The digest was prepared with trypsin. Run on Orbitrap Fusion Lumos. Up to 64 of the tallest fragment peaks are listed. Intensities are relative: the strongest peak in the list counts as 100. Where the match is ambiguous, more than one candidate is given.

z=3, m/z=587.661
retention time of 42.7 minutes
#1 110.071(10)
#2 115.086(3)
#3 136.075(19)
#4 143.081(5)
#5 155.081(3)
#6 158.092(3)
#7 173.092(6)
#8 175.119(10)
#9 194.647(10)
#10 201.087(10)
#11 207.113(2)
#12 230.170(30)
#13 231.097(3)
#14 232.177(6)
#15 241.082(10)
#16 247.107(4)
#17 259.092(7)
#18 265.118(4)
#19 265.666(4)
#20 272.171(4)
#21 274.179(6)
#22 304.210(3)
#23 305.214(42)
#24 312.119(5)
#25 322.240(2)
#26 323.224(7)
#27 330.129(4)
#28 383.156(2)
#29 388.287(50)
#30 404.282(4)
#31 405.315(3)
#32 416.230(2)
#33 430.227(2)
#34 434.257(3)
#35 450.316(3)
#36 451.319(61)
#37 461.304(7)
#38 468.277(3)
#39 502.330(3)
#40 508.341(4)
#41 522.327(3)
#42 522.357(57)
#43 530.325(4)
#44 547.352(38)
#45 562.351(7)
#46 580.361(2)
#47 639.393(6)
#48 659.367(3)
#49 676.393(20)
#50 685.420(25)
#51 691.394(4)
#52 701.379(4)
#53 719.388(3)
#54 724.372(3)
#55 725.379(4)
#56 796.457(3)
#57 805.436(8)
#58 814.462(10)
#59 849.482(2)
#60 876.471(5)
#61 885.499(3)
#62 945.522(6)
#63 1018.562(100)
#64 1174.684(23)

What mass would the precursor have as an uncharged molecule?
1759.961 Da; that is (m/z − 1.00728) times 3.

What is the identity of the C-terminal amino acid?
Lysine [K].

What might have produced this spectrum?
NK(tmtpro)EEAAEYAK(tmtpro)
Assignment confidence: 99%

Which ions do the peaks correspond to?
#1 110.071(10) ?
#2 115.086(3) ?
#3 136.075(19) Imm-Y
#4 143.081(5) ?
#5 155.081(3) ?
#6 158.092(3) ?
#7 173.092(6) ?
#8 175.119(10) ?
#9 194.647(10) ?
#10 201.087(10) ?
#11 207.113(2) ?
#12 230.170(30) ?
#13 231.097(3) ?
#14 232.177(6) ?
#15 241.082(10) ?
#16 247.107(4) ?
#17 259.092(7) ?
#18 265.118(4) ?
#19 265.666(4) b2-NH3(2+)
#20 272.171(4) ?
#21 274.179(6) b2(2+)
#22 304.210(3) ?
#23 305.214(42) whole tag
#24 312.119(5) internal-EEA-H2O
#25 322.240(2) ?
#26 323.224(7) ?
#27 330.129(4) internal-EEA
#28 383.156(2) ?
#29 388.287(50) ?
#30 404.282(4) ?
#31 405.315(3) ?
#32 416.230(2) ?
#33 430.227(2) b5-NH3(2+)
#34 434.257(3) ?
#35 450.316(3) ?
#36 451.319(61) y1
#37 461.304(7) ?
#38 468.277(3) ?
#39 502.330(3) ?
#40 508.341(4) ?
#41 522.327(3) ?
#42 522.357(57) y2
#43 530.325(4) b2-NH3
#44 547.352(38) b2
#45 562.351(7) ?
#46 580.361(2) ?
#47 639.393(6) ?
#48 659.367(3) b3-NH3
#49 676.393(20) b3
#50 685.420(25) y3
#51 691.394(4) internal-K(tmtpro)EE
#52 701.379(4) ?
#53 719.388(3) ?
#54 724.372(3) ?
#55 725.379(4) ?
#56 796.457(3) y4-H2O
#57 805.436(8) b4
#58 814.462(10) y4
#59 849.482(2) ?
#60 876.471(5) b5
#61 885.499(3) y5
#62 945.522(6) ?
#63 1018.562(100) ?
#64 1174.684(23) ?

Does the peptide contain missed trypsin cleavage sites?
1 missed, following K2.

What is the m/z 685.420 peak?
What appears at m/z 685.420 is y3, namely the last 3 residues (YAK), charge 1+.

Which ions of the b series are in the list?
b2, b3, b4 and b5.

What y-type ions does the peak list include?
y1, y2, y3, y4 and y5.